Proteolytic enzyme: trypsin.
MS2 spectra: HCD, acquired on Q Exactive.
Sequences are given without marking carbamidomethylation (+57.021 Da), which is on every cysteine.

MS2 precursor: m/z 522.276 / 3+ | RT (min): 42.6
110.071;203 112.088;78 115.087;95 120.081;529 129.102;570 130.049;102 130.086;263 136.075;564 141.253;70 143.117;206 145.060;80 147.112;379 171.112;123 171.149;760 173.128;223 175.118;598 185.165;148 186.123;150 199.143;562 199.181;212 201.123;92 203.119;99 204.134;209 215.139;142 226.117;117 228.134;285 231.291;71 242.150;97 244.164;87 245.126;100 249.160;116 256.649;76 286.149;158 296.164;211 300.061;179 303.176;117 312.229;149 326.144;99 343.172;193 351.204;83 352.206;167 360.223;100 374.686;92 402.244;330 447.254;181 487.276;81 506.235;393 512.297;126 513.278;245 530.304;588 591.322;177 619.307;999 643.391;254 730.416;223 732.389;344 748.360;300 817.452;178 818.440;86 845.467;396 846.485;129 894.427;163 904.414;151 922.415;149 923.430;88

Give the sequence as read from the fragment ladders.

Charge 3+ and m/z 522.276 put the neutral mass of the precursor at 1563.806 Da.

y series, C-terminal end first, starting from the mass of water plus a proton (19.018):
y1 175.118: +156.100 = R
y2 303.176: +128.058 = Q
y3 402.244: +99.068 = V
y4 530.304: +128.060 = Q
y5 643.391: +113.087 = L/I
y6 730.416: +87.025 = S
y7 817.452: +87.036 = S
Last y -> MH+ (whole peptide): 747.36 = an unresolved gap

b series, N-terminal end first, starting from the mass of a proton (1.007):
b 343.172: +342.165 = tentatively R + W, order unknown
b 506.235: +163.063 = Y
b 748.360: +242.125 = tentatively E + L/I, or K + N, order unknown
b 922.415: +174.055 = perhaps S + S

What the steps support is [342.165 Da]Y[242.125 Da]SSLQVQR; they leave the rest open. L stands for leucine or isoleucine, which have the same mass.

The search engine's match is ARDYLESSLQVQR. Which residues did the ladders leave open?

The gap of 342.165 is ARD, calculated 342.165.
The gap of 242.125 is LE, calculated 242.127.
Total: 1563.801 Da calculated, 1563.806 Da from the precursor.

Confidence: 99%
Ion assignments: y1 = 175.118, y2 = 303.176, y3 = 402.244, y4 = 530.304, y5 = 643.391, y6 = 730.416, y7 = 817.452, b3 = 343.172, b4 = 506.235, b6 = 748.360, b6++ = 374.686, b8 = 922.415, y2-NH3 = 286.149, y4-H2O = 512.297, y4-NH3 = 513.278, b3-NH3 = 326.144, b8-H2O = 904.414, a8 = 894.427, Imm-R-NH3 = 112.088, Imm-Y = 136.075